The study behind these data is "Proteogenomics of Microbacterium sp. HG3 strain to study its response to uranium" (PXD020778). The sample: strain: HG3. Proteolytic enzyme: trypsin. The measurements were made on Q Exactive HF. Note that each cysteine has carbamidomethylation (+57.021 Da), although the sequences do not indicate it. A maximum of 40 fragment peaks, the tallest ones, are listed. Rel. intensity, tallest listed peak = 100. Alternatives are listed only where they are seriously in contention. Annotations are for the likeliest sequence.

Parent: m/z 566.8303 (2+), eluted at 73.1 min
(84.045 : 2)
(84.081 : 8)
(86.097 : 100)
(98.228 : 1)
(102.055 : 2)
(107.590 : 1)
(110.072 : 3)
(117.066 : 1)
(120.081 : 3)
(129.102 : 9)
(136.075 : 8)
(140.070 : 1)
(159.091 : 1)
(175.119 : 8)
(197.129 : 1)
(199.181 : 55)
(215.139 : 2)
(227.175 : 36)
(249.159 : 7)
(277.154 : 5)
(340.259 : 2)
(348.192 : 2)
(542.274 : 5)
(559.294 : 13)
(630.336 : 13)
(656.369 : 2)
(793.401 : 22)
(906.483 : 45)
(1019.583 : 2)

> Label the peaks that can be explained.
y1 +R = 175.119, y4 +PTW = 559.294, y5 +A = 630.336, y6 +Y = 793.401, y7 +L = 906.483, b2 +II = 227.175, b3 +L = 340.259, y4-NH3 = 542.274, a2 = 199.181, internal-LY-CO = 249.159, internal-LY = 277.154, internal-LYA = 348.192, imm(L/I) = 86.097, imm(Y) = 136.075, imm(W) = 159.091

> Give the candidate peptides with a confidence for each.
1) IILYAPTWR (prob. 99%)

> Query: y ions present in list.
y1, y4, y5, y6 and y7.

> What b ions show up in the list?
b2 and b3.

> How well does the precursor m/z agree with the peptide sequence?
Calculated m/z: 566.8293; error: +1.7 ppm.